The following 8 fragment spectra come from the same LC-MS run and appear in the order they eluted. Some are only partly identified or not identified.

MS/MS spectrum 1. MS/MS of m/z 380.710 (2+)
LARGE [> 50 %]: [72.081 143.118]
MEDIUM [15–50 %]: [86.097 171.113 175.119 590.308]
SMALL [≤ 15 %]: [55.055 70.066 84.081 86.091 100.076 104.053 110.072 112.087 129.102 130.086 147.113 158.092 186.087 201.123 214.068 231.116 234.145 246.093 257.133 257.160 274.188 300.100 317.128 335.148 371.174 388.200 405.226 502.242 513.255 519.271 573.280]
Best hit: AVANMVR - 0.90
Ion assignments:
* 175.119 = y_1 +R
* 274.188 = y_2 +V
* 405.226 = y_3 +M
* 519.271 = y_4 +N
* 590.308 = y_5 +A
* 171.113 = b_2 +AV
* 158.092 = y_1-NH3
* 257.160 = y_2-NH3
* 388.200 = y_3-NH3
* 502.242 = y_4-NH3
* 573.280 = y_5-NH3
* 143.118 = a_2
* 186.087 = int AN
* 231.116 = int MV
* 246.093 = int NM
* 317.128 = int ANM
* 72.081 = imm V
* 104.053 = imm M
* 112.087 = imm R-NH3

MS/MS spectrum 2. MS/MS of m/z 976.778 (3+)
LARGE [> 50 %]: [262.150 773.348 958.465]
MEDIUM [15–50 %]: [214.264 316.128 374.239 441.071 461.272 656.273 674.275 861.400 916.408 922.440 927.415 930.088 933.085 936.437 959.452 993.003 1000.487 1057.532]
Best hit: not identified

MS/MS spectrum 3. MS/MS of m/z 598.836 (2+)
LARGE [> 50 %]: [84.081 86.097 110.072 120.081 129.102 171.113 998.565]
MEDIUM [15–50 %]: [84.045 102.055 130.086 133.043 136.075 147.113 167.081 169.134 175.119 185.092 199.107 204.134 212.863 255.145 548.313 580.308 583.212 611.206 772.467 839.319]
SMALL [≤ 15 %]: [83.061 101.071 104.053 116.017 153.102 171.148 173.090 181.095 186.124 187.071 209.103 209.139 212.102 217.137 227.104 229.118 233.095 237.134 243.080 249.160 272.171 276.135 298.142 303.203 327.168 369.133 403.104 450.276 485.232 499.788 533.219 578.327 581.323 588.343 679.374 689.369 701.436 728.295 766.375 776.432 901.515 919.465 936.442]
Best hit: TPPEAIQVVSR - 0.95
Ion assignments:
* 175.119 = y_1 +R
* 588.343 = y_5
* 701.436 = y_6 +I
* 772.467 = y_7 +A
* 901.515 = y_8 +E
* 998.565 = y_9 +P
* 499.788 = y_9++
* 548.313 = y_10++ +P
* 199.107 = b_2 +TP
* 181.095 = b_2-H2O
* 171.113 = a_2
* 298.142 = int PEA
* 84.045 = imm E-H2O
* 86.097 = imm L/I
* 101.071 = imm Q
* 102.055 = imm E

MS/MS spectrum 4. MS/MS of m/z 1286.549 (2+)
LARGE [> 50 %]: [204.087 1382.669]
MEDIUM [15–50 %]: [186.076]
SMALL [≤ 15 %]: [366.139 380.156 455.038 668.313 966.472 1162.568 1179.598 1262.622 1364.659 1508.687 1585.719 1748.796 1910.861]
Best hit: no confident match

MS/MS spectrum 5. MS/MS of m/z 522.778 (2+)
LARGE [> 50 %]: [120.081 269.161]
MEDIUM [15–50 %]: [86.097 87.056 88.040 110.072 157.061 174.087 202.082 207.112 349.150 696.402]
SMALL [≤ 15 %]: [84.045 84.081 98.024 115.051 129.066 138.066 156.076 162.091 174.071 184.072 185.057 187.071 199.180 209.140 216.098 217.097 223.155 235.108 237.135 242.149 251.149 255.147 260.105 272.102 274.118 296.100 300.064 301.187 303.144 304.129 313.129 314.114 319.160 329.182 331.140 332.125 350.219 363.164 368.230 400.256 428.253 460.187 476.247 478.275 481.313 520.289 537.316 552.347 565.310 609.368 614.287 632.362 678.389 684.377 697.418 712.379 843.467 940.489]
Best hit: NSFTGALVHV - 0.40
Ion assignments:
* 255.147 = y_2 +HV
* 696.402 = y_7
* 843.467 = y_8 +F
* 202.082 = b_2 +NS
* 349.150 = b_3 +F
* 237.135 = y_2-H2O
* 678.389 = y_7-H2O
* 184.072 = b_2-H2O
* 185.057 = b_2-NH3
* 331.140 = b_3-H2O
* 332.125 = b_3-NH3
* 87.056 = a_1
* 174.087 = a_2
* 129.066 = int GA
* 207.112 = int SF-CO
* 217.097 = int SF-H2O
* 235.108 = int SF
* 242.149 = int GAL
* 350.219 = int LVH
* 86.097 = imm L/I
* 110.072 = imm H
* 120.081 = imm F

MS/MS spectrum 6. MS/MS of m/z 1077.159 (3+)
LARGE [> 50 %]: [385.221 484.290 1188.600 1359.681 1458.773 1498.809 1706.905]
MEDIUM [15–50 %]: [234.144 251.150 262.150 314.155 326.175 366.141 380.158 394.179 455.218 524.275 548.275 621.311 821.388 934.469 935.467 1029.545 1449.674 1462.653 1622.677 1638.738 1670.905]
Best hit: not identified

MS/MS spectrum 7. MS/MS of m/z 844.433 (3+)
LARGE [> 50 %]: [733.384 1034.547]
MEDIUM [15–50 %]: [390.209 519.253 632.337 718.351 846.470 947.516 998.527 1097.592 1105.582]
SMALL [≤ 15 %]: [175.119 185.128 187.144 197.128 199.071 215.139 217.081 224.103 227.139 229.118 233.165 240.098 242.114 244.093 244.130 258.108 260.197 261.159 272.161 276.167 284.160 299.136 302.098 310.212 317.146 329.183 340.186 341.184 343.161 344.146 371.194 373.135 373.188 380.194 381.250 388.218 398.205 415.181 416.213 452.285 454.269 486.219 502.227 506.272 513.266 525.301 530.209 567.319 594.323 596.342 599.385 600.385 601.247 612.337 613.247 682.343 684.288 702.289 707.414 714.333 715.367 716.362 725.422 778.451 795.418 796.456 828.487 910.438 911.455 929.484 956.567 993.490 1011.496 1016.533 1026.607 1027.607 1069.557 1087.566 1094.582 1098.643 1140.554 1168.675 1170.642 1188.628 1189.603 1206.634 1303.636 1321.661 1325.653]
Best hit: none found

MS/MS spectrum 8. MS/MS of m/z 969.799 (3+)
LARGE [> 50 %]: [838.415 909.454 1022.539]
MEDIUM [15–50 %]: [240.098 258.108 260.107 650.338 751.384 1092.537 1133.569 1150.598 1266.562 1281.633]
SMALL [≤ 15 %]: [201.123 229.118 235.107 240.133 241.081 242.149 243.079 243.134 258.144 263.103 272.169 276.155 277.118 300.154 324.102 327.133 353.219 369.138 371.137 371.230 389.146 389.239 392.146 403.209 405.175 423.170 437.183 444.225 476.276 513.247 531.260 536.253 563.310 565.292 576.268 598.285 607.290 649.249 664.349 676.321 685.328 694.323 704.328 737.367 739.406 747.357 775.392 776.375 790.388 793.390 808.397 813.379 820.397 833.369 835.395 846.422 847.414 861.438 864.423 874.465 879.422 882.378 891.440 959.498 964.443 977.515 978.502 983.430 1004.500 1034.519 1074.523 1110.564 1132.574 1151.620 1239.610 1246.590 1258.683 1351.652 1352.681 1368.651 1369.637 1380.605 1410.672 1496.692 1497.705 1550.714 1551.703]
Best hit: no peptide assigned
Some peaks fit a peptide that may have been co-isolated: EKLC[+57.0215]YVALDFEQEMQIASTSSSLEK, 3+, precursor 969.47. Ions: b_2 258.144, y_2 276.155, b_3 371.230, y_3 389.239, b_4 531.260, y_6 650.338, b_5 694.323, y_7 751.384, b_6 793.390, y_8 838.415, b_7 864.423, y_9 909.454, b_8 977.515, y_10 1022.539, b_9 1092.537, y_11 1150.598, b_10 1239.610, y_12 1281.633, b_11 1368.651, y_13 1410.672

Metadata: The biological material was derived from Dreissena polymorpha. The study looks for immune proteins of the zebra mussel Dreissena polymorpha by exposing pooled hemolymph ex vivo for 4 h to the protozoan Cryptosporidium parvum or to RNA poly I:C (a virus mimic), against unexposed controls. Hemocytes and plasma were analysed separately by label-free shotgun proteomics, with five replicates per condition and compartment. enzyme=trypsin. The mass spectrometer used for acquisition was Q Exactive HF.